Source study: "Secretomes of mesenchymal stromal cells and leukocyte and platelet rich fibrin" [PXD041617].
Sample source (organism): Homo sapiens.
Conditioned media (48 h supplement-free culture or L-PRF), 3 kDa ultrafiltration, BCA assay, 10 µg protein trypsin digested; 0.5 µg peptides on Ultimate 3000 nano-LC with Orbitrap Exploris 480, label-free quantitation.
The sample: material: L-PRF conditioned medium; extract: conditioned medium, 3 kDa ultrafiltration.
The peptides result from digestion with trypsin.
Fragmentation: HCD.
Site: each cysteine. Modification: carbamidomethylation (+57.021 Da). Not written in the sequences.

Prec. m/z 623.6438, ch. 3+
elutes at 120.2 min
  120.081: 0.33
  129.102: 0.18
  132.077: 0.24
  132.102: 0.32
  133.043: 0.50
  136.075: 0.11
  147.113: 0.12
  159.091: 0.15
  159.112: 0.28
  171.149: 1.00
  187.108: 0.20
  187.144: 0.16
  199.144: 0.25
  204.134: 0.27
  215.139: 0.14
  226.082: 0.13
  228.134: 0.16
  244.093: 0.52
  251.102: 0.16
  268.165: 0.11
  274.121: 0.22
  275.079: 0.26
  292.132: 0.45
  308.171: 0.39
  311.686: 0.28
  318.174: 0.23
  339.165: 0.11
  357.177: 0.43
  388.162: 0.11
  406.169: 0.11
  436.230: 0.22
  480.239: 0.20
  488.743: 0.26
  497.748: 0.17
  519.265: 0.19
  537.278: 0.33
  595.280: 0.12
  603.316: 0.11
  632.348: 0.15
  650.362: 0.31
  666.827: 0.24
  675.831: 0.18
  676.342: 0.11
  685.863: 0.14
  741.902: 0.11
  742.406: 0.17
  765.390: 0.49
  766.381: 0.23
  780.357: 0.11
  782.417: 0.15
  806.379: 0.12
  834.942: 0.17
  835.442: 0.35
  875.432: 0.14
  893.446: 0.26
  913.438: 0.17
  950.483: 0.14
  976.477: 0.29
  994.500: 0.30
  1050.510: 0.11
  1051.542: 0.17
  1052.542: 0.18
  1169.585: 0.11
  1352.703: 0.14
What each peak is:
m/z 132.102: y1
m/z 292.132: y2
m/z 406.169: y3
m/z 519.265: y4
m/z 875.432: y7
m/z 976.477: y8
m/z 308.171: b3
m/z 436.230: b4
m/z 537.278: b5
m/z 650.362: b6
m/z 765.390: b7
m/z 893.446: b8
m/z 994.500: b9
m/z 497.748: b9^2
m/z 675.831: b12^2
m/z 274.121: y2-H2O
m/z 388.162: y3-H2O
m/z 632.348: b6-H2O
m/z 488.743: b9-H2O^2
m/z 666.827: b12-H2O^2
m/z 357.177: LDQ internal
m/z 133.043: C(cam) immonium
Putative IDs:
1. GLHQTLDQTLNELNCI, probability 99%
Mods: only the fixed ones
Mass error: -0.1 ppm
Intensity explained: 42%
Bond coverage: 11 of 15
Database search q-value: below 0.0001
Measured neutral mass: 1867.910 Da
Specificity: one end was not made by the enzyme